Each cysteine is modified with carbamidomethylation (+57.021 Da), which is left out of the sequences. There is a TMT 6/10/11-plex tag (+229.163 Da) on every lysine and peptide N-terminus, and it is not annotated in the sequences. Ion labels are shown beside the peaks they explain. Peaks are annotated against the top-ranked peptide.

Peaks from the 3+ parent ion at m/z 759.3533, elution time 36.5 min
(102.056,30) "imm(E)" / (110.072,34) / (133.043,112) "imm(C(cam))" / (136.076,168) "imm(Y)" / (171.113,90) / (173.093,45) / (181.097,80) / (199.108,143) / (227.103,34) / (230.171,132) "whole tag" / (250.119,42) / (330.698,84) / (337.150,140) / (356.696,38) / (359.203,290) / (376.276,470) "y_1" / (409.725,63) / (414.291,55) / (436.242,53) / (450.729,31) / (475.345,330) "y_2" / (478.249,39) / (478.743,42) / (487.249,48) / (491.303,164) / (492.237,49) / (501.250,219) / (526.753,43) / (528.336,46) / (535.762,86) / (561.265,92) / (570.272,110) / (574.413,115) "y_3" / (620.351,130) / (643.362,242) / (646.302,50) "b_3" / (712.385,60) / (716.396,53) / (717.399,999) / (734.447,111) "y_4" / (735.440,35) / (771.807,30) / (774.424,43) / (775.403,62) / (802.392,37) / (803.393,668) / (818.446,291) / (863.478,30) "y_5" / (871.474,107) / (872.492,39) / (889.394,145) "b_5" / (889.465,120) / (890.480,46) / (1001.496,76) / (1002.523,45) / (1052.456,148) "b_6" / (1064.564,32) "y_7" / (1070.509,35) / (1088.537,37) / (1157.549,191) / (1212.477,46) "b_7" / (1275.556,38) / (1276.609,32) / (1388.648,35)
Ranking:
  DWDNEYCSNECVVK	99%
Mods: only the fixed ones | Precursor error: +3.9 ppm | Intensity explained: 25% | Backbone bonds with an ion: 9 of 13 | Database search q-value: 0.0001 | Species: Rattus norvegicus | Measured neutral mass: 2275.038 Da

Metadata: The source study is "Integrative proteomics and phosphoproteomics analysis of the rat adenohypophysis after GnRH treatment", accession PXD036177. The sample was taken from Rattus norvegicus. enzyme=trypsin. Acquired on Q Exactive HF with HCD.